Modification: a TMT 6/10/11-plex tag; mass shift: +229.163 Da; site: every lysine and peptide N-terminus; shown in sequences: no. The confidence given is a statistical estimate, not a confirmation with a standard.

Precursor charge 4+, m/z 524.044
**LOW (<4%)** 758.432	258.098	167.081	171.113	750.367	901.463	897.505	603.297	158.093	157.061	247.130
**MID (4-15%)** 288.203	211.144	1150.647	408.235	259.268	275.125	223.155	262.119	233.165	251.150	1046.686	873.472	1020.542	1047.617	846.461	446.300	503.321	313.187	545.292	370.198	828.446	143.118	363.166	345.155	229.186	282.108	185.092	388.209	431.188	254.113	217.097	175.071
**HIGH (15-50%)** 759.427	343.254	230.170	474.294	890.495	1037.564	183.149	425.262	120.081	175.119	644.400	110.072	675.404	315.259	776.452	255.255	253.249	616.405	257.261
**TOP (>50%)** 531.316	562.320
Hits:
  LMGLDSPLFNTLHHIR | 0.99
Modifications: only the fixed ones | Elemental formula: C92[13C]4H154N25[15N]O24S | Bond coverage: 15 of 15 | Neutral mass: 2092.147 Da | Stretches of unproven order: none
Peak identities: 175.119 (y1); 288.203 (y2); 425.262 (y3); 562.320 (y4); 675.404 (y5); 776.452 (y6); 890.495 (y7); 1037.564 (y8); 1150.647 (y9); 343.254 (b1); 474.294 (b2); 531.316 (b3); 644.400 (b4); 759.427 (b5); 846.461 (b6); 158.093 (y1-17); 408.235 (y3-17); 545.292 (y4-17); 873.472 (y7-17); 1020.542 (y8-17); 828.446 (b6-18); 315.259 (a1); 446.300 (a2); 503.321 (a3); 616.405 (a4); 143.118 (internal GL-28); 167.081 (internal SP-18); 171.113 (internal GL); 183.149 (internal PL-28); 185.092 (internal SP); 211.144 (internal PL); 223.155 (internal LH-28); 247.130 (internal HH-28); 251.150 (internal LH); 262.119 (internal FN); 275.125 (internal HH); 345.155 (internal FNT-18); 363.166 (internal FNT); 388.209 (internal LHH); 110.072 (immonium H); 120.081 (immonium F); 230.170 (cleaved tag)

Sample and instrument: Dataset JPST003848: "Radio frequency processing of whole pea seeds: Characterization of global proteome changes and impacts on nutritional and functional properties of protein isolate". The sample was taken from Lathyrus oleraceus subsp. oleraceus. The sample: material: seed protein isolate. The proteins underwent trypsin digestion. The mass spectrometer was Q Exactive.